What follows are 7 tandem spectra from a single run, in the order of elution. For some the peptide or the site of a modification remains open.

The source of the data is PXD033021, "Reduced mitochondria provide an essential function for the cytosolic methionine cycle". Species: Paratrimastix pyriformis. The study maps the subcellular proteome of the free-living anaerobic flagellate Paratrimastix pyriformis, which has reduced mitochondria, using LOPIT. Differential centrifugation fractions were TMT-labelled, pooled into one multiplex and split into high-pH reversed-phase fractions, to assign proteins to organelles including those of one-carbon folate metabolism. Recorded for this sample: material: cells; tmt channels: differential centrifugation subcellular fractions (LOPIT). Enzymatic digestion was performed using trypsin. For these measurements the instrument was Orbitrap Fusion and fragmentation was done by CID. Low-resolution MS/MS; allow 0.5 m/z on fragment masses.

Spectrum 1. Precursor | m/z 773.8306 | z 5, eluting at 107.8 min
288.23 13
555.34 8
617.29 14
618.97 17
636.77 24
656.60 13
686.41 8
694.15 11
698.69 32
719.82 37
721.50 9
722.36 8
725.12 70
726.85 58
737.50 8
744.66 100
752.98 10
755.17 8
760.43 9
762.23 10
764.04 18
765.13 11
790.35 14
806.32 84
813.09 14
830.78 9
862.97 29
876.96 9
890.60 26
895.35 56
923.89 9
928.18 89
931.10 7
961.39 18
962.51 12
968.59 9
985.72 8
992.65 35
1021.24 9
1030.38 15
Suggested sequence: (tmt)-LVLMSHLGRPDGK(tmt)PK(tmt)PEC(cam)SLAIC(cam)AEELR selected as M+1, probability 0.90
PTMs: a TMT 6/10/11-plex tag on the N-terminus, a TMT 6/10/11-plex tag on K13, a TMT 6/10/11-plex tag on K15, carbamidomethylation on C18 and carbamidomethylation on C23
Residues whose order the peaks leave open: L1-L3, S5-H6, L7-R9, P10-D11, G12-S19, I22-C23, A24-E26, L27-R28
Annotation:
806.32: y17+++
725.12: b11++
992.65: b21+++ or y15-H2O++
890.60: y7
961.39: y8
618.97: b9++
617.29: y5
288.23: y2
962.51: y8 isotope
876.96: y19+++
686.41: b4
985.72: y22+++
555.34: b3
931.10: b19+++

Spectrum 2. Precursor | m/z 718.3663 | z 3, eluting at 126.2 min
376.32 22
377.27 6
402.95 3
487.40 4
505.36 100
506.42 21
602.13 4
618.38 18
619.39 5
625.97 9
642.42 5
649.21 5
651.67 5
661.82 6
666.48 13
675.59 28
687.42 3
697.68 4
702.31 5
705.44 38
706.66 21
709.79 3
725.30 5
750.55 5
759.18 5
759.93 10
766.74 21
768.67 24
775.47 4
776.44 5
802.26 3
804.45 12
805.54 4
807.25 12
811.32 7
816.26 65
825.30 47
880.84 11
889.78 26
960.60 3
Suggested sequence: TDHTFPTGFMDVVSIEK(tmt), probability 0.99
PTMs: a TMT 6/10/11-plex tag on K17
Mass error: +2.7 ppm
Residues whose order the peaks leave open: T1-F5, P6-D11
Annotation:
505.36: y2
825.30: b15++
705.44: y4
675.59: b12++
889.78: b16++
768.67: b14++
376.32: y1
506.42: y2 isotope
618.38: y3
666.48: b12-H2O++
804.45: y5
625.97: b11++
377.27: y1 isotope
776.44: y12++
619.39: y3 isotope
805.54: y5 isotope
487.40: y2-H2O
602.13: b5
402.95: y5++
687.42: y4-H2O

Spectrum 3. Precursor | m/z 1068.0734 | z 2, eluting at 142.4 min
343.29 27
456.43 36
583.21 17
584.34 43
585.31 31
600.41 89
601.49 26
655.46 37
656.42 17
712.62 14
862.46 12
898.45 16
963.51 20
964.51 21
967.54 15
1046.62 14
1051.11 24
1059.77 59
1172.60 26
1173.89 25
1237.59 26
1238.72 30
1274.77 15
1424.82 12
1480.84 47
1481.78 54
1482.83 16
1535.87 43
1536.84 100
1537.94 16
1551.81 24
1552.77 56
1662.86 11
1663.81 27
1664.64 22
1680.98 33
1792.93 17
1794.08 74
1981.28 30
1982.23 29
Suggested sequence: not identified

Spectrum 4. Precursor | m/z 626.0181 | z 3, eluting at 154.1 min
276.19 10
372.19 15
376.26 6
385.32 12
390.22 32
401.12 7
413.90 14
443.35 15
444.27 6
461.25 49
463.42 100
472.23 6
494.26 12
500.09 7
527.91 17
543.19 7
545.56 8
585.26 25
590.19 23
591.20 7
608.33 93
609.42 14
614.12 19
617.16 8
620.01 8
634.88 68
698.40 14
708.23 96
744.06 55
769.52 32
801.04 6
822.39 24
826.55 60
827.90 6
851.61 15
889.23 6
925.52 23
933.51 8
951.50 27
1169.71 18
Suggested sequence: (tmt)-LLQ(deam)LAGVEDVFANTR, probability 0.95
PTMs: a TMT 6/10/11-plex tag on the N-terminus and deamidation on Q3
Mass error: +1.1 ppm
Residues whose order the peaks leave open: L1-L4
Annotation:
463.42: b7++
708.23: b11++
608.33: y5
634.88: b10++
826.55: b6
744.06: b12++
461.25: y4
769.52: b5
390.22: y3
951.50: y8
585.26: b9++ or b3
822.39: y7
925.52: b7
590.19: y11++ or y5-H2O
1169.71: b9
527.91: b8++
372.19: y3-H2O
851.61: b14++
698.40: b4
609.42: y5 isotope
413.90: b6++
385.32: b5++
276.19: y2
933.51: y8-H2O
620.01: parent-H2O+++
801.04: b13++

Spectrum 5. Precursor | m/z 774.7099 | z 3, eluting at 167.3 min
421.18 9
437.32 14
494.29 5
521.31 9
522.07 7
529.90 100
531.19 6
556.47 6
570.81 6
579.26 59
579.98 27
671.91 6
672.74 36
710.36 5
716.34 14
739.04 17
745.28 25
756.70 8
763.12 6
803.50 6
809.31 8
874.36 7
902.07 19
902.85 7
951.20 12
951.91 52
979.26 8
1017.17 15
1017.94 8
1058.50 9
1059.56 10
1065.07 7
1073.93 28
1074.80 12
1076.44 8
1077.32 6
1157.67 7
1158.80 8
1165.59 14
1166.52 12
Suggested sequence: (tmt)-AEASDVANAVWDGTDAVMLSA, probability 0.60
Annotation:
529.90: b9++
579.26: b10++
951.91: b17++
672.74: b11++
1073.93: b19++
902.07: b16++
1017.17: b18++
1165.59: y11
437.32: b7++
1166.52: y11 isotope
1058.50: b9
421.18: y4
979.26: y10
1157.67: b10

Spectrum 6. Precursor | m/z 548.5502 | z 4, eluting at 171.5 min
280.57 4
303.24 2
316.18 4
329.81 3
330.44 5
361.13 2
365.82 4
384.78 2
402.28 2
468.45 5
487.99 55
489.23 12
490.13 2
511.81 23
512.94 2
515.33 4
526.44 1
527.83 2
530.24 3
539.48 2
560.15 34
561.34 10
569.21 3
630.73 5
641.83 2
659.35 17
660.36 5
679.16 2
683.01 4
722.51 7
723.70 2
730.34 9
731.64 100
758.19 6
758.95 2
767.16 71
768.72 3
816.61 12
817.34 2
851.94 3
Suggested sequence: (tmt)-MQAVAPNLSVLVGELVGAR + a calcium ion in place of two protons (+37.947 Da) (site open), probability 0.90
Annotation:
731.64: y14++
767.16: y15++
560.15: b3
659.35: b4
816.61: y16++
561.34: b3 isotope
730.34: b5
660.36: b4 isotope
683.01: y13++
515.33: y5
851.94: y17++
569.21: y11++
361.13: b1

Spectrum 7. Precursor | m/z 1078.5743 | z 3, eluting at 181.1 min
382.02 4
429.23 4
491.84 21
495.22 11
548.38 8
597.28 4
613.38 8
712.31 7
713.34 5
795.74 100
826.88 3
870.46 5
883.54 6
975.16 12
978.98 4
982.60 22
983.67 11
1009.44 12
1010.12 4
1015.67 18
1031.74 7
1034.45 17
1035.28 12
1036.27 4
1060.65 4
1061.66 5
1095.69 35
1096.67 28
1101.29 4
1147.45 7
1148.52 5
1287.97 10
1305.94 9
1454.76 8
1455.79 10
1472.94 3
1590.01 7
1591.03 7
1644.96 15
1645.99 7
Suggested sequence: (tmt)-AQLAVGNVLPIGNLPEGTIIC(cam)NVEQNVGD, probability 0.90
PTMs: a TMT 6/10/11-plex tag on the N-terminus and carbamidomethylation on C21
Mass error: +1.4 ppm
Residues whose order the peaks leave open: A1-Q2, L3-A4, V5-N7, P10-I11, G12-L14, P15-I19, C21-N26, V27-D29
Annotation:
795.74: b14++
1095.69: b9
1096.67: b9 isotope
982.60: b8
491.84: b8++
1034.45: y9
1644.96: y15
1035.28: y9 isotope
983.67: b8 isotope
1305.94: b11
548.38: b9++
613.38: b4
1147.45: y10
1591.03: b14 isotope
1645.99: y15 isotope
1590.01: b14
883.54: b7
870.46: y16-H2O++
1148.52: y10 isotope
429.23: b2
1472.94: b26++